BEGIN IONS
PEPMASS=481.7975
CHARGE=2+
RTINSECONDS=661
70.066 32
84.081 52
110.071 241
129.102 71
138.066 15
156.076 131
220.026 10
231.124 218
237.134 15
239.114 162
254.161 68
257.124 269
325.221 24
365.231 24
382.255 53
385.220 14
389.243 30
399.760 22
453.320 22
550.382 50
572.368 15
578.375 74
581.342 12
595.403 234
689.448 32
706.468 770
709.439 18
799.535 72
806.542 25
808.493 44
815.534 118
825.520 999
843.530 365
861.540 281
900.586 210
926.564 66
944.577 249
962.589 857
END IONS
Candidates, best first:
* PRKPVKHT (very high)
Modified residues: none
Matched intensity: 72%
Source protein: Filamin-A (FLNA, P21333)
Organism: Homo sapiens
Neutral mass: 961.580 Da
Marked peaks: 257.124 (y2 +HT) | 385.220 (y3 +K) | 581.342 (y5 +PV) | 709.439 (y6 +K) | 254.161 (b2 +PR) | 382.255 (b3 +K) | 578.375 (b5 +PV) | 706.468 (b6 +K) | 843.530 (b7 +H) | 239.114 (y2-H2O) | 237.134 (b2-NH3) | 365.231 (b3-NH3) | 689.448 (b6-NH3) | 825.520 (b7-H2O) | 550.382 (a5) | 815.534 (a7) | 962.589 (parent) | 325.221 (int(KPV)) | 453.320 (int(KPVK)) | 70.066 (P immonium) | 84.081 (K-NH3 immonium) | 110.071 (H immonium)

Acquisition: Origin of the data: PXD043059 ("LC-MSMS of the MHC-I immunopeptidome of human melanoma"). Species: Homo sapiens. Conditions of this sample: extract: MHC class I immunoprecipitated peptides. These are peptides measured without any protease digest. Which instrument? orbitrap.